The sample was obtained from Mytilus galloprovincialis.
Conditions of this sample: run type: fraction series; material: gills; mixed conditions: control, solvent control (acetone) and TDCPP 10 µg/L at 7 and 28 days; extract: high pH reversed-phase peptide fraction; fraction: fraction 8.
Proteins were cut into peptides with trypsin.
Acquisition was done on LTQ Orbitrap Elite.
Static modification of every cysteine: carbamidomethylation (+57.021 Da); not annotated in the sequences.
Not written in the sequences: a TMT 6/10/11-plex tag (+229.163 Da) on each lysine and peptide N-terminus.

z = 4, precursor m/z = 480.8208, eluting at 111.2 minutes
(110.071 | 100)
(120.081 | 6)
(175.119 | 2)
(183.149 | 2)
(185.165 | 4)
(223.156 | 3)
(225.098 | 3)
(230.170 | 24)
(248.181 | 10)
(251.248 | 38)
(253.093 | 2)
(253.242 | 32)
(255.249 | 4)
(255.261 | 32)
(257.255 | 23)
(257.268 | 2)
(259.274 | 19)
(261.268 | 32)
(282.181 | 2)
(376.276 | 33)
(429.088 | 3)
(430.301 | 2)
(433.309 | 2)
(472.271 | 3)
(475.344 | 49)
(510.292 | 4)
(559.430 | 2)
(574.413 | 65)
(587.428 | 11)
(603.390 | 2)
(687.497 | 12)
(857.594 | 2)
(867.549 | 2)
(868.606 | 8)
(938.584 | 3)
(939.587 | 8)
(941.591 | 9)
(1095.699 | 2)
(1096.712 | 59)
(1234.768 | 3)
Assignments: {"y1": 376.28, "y2": 475.34, "y3": 574.41, "y4": 687.50, "y6": 939.59, "b1": 587.43, "b4": 868.61, "b6": 1096.71, "a1": 559.43, "int. DH-CO": 225.10, "int. DH": 253.09, "int. PLA": 282.18, "int. PLALD": 510.29, "imm(H)": 110.07, "whole tag": 230.17}
Leading candidate: KPLALDHIVVK [confident]
Modifications: only the fixed ones
Formula: C82[13C]12H161N18[15N]3O20
Theoretical neutral mass: 1919.2540 Da
Precursor error: +0.0 ppm
Cleavages seen: 8 of 10
From protein: Calponin-homology (CH) domain-containing protein (MGAL_10B049291, A0A8B6DES3)
Position in protein: 2435-2445
Neutral mass: 1919.254 Da
Order taken from the database: P2-A4